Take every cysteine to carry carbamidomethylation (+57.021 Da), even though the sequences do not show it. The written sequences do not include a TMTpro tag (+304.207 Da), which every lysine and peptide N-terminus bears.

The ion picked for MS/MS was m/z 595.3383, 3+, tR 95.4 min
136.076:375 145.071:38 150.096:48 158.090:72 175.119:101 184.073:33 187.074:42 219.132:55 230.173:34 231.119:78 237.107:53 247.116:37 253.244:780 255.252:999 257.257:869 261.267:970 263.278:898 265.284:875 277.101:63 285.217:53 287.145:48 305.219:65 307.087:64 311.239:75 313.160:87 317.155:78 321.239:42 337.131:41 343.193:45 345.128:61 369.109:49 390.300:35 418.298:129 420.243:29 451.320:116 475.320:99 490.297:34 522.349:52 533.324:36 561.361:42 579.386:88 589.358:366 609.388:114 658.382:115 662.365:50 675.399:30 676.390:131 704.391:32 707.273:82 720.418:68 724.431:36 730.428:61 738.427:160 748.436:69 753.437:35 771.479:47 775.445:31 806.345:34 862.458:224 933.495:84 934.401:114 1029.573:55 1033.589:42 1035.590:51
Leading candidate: LGNSADALESAK - 99%
PTMs: only the fixed ones; Molecular formula: C64[13C]14H132N16[15N]4O26; Theoretical neutral mass: 1782.9973 Da; Error: -2.4 ppm; Matched intensity: 17%; Bond coverage: 9 of 11; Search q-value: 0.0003; Neutral mass: 1782.993 Da; Order not fixed by the main ion series: A5-D6, S10-A11
Ion assignments: 390.300 (a(1)+), 418.298 (b(1)+), 451.320 (y(1)+), 475.320 (b(2)+), 561.361 (a(3)+), 589.358 (b(3)+), 609.388 (y(3)+), 658.382 (b(4)-H2O+), 676.390 (b(4)+), 720.418 (y(4)-H2O+), 738.427 (y(4)+), 862.458 (b(6)+), 933.495 (b(7)+)

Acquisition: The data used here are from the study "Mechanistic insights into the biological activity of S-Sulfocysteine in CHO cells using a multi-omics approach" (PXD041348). Species sampled: Cricetulus griseus. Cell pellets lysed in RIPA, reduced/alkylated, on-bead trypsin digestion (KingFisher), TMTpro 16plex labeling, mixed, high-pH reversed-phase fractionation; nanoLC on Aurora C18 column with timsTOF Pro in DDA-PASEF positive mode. Sample details: run type: fraction series; strain: CHO-K1 GS; material: cells; extract: tryptic peptides, high pH reversed-phase fraction; fraction: fraction 2. Enzyme used for proteolysis: trypsin. The instrument in this experiment was timsTOF Pro.